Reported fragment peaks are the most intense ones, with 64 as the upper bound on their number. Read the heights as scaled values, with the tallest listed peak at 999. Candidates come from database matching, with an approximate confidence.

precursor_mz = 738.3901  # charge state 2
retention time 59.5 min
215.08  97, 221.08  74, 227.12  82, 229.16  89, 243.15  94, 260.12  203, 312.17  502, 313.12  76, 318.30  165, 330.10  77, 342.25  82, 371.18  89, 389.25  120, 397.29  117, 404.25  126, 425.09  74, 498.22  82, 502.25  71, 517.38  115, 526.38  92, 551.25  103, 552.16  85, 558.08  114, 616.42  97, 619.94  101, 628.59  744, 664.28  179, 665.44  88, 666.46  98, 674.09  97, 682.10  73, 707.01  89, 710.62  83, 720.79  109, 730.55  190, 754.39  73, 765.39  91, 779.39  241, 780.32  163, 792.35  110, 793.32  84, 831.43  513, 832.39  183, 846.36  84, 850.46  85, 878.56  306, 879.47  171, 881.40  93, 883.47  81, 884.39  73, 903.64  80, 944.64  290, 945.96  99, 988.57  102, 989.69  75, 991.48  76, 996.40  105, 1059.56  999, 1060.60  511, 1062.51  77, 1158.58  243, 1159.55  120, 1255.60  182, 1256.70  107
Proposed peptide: GYPVDITNNIELK
Probability correct: 0.99
Alternatives: -
Modified residues: none
Molecular formula: C66H106N16O22
Calculated monoisotopic mass: 1474.7668 Da
Share of listed intensity explained: 49%
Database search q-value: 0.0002
Measured neutral mass: 1474.766 Da
Interpreted peaks:
y2: 260.12
y3: 389.25
y4: 502.25
y5: 616.42
y6: 730.55
y7: 831.43
y8: 944.64
y9: 1059.56
y10: 1158.58
y11: 1255.60
y11^2: 628.59
b2: 221.08
b3: 318.30
y2-NH3: 243.15
y3-H2O: 371.18
y7 M+1: 832.39
y9 M+1: 1060.60
y10 M+1: 1159.55
y11 M+1: 1256.70

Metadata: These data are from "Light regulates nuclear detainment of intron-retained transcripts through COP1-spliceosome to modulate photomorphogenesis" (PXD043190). The sample was prepared from Arabidopsis thaliana. Conditions of this sample: genotype: DCS6 overexpression (YFP tag); treatment: immunoprecipitation bait DCS6 (YFP tag). Digestion protease: trypsin. Fragmentation: HCD; instrument: Orbitrap Fusion. Fragment tolerance: 0.5 m/z.